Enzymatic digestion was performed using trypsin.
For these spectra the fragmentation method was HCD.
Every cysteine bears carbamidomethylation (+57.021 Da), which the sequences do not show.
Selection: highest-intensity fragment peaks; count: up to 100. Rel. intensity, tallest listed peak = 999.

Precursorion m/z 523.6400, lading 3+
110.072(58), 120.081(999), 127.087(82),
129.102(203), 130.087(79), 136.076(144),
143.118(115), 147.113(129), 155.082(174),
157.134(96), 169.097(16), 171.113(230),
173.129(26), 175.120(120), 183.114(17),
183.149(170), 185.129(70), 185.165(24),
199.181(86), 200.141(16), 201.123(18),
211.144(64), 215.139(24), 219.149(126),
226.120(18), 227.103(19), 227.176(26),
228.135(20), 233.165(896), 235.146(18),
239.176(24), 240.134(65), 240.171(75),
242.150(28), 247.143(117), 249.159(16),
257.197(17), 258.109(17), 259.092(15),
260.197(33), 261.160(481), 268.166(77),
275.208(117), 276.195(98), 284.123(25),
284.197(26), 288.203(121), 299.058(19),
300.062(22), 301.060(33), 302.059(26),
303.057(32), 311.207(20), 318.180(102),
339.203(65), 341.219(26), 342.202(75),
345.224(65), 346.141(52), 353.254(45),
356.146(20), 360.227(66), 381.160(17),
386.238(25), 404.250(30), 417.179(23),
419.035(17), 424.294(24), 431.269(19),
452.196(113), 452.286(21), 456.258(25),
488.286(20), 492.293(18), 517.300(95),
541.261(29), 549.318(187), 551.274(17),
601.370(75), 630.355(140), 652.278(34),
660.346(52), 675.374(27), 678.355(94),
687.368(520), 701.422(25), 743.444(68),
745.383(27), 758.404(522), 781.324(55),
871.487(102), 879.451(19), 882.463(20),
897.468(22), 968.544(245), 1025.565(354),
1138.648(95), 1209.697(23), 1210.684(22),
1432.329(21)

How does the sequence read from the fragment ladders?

Neutral mass 1567.898 Da (precursor m/z 523.6400, 3+).

Reading the y ions from the C-terminus, with water plus a proton (19.018) as the start:
y1 147.113: +128.095 = K
y2 275.208: +128.095 = K
y3 404.250: +129.042 = E
y 687.368: +283.118 = perhaps P + W (order unknown)
y 758.404: +71.036 = A
y 871.487: +113.083 = L/I
y 968.544: +97.057 = P
y 1025.565: +57.021 = G
y 1138.648: +113.083 = L/I
y 1209.697: +71.049 = A
How far from the last y ion to MH+? 359.21 = a stretch of undetermined residues

For the b series, read from the N-terminus and start from a proton (1.007):
b2 261.160: +260.153 = perhaps F + L/I (order unknown)
b3 360.227: +99.067 = V
b4 431.269: +71.042 = A
b6 601.370: +170.101 = perhaps A + V, or G + L/I (order unknown)

What the steps support is <260.153>VALGPLA<283.118>EKK; they leave the rest open. I and L are not distinguished.

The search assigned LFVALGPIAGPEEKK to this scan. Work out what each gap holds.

- LF: calculated 260.152, observed 260.153
- GPE: calculated 283.117, observed 283.118
Its calculated mass is 1567.897 Da, and the precursor gives 1567.898.

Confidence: 99%
Identified fragments: y1 147.11 | y2 275.21 | y3 404.25 | y6 687.37 | y7 758.40 | y8 871.49 | y9 968.54 | y10 1025.57 | y11 1138.65 | y12 1209.70 | b2 261.16 | b3 360.23 | b4 431.27 | b6 601.37 | y1-H2O 129.10 | y1-NH3 130.09 | y2-H2O 257.20 | y3-H2O 386.24 | a2 233.17 | GP-CO internal 127.09 | VA-CO internal 143.12 | GP internal 155.08 | AL-CO internal 157.13 | VA internal 171.11 | PI-CO internal 183.15 | AL internal 185.13 | PI internal 211.14 | FV-CO internal 219.15 | AGP internal 226.12 | PE internal 227.10 | ALG internal 242.15 | FV internal 247.14 | EE internal 259.09 | LGP internal 268.17 | GPE internal 284.12 | VAL internal 284.20 | FVA internal 318.18 | ALGP internal 339.20 | VALG internal 341.22 | PEE internal 356.15 | imm(F) 120.08